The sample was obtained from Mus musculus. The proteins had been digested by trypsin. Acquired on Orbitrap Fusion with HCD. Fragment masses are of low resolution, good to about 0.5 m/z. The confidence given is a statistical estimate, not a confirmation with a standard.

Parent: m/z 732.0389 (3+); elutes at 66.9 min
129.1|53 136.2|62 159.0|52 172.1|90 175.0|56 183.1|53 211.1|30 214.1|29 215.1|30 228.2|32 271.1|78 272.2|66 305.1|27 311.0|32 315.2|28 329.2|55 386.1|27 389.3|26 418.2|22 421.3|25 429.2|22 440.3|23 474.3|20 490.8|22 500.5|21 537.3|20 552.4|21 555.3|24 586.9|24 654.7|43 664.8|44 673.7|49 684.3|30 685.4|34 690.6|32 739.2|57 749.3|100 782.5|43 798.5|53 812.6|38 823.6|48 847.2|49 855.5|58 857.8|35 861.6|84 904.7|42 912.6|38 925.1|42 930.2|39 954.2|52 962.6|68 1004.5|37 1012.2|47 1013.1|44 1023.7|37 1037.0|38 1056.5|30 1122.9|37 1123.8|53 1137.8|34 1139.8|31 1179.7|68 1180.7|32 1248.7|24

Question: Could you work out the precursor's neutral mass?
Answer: The expression (m/z − 1.00728) × 3 evaluates to 2193.095 Da.

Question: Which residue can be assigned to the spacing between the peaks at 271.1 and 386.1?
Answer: The gap equals 115.0 and corresponds to aspartate (D), which has a residue mass of 115.0.

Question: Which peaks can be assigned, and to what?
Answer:
305.1,y3 +ASK
418.2,y4 +L
555.3,y5 +H
1023.7,y10
690.6,y13 2+ +NQN
798.5,y15 2+ +IC
855.5,y16 2+ +N
962.6,y18 2+ +DV
1012.2,y19 2+ +V
172.1,b2 +NG
271.1,b3 +V
386.1,b4 +D
129.1,y1-H2O
537.3,y5-H2O
1248.7,y12-NH3

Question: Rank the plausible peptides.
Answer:
#1 NGVDVNICNQNGLNALHLASK [firm]

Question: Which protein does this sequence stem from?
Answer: Ankyrin-3 (Ank3, G5E8K5), residues 46 to 66.

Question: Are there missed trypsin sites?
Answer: None were missed.

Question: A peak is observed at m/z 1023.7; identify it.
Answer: At m/z 1023.7 the ion is y10, which denotes the last 10 residues (GLNALHLASK), charge 1+.

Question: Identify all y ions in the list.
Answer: y3, y4, y5, y10, y13, y15, y16, y18 and y19.